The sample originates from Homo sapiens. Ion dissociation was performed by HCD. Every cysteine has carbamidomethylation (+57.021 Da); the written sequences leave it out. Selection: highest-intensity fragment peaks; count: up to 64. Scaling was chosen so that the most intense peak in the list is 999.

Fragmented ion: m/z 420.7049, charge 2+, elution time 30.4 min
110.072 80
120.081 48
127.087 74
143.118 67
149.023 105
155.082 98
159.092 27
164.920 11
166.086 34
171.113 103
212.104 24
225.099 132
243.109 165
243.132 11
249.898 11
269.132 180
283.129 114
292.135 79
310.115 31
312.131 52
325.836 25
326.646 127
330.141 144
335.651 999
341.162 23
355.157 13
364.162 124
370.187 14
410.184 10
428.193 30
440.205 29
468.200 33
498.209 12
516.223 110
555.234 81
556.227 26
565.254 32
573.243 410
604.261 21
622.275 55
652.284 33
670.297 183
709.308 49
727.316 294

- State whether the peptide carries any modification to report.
  No, there is none to report.

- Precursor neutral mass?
  839.395 Da [(m/z − 1.00728) × 2].

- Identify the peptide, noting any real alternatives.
  LGPGWSHS, 0.99

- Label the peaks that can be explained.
  243.109 -> y2, 330.141 -> y3, 516.223 -> y4, 573.243 -> y5, 670.297 -> y6, 335.651 -> y6(2+), 727.316 -> y7, 364.162 -> y7(2+), 171.113 -> b2, 225.099 -> y2-18, 312.131 -> y3-18, 498.209 -> y4-18, 555.234 -> y5-18, 652.284 -> y6-18, 326.646 -> y6-18(2+), 709.308 -> y7-18, 355.157 -> y7-18(2+), 143.118 -> a2, 127.087 -> int. GP-28, 155.082 -> int. GP, 212.104 -> int. GPG, 341.162 -> int. PGW, 428.193 -> int. PGWS, 468.200 -> int. GWSH, 565.254 -> int. PGWSH, 110.072 -> immonium H, 159.092 -> immonium W

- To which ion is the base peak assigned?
  Peak m/z 335.651 -> y6(2+): the last 6 residues (PGWSHS), charge 2+.

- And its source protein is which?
  Tudor-interacting repair regulator protein (NUDT16L1, Q9BRJ7), residues 20 to 27.

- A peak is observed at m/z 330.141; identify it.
  The ion at m/z 330.141 is y3, corresponding to the last 3 residues (SHS), charge 1+.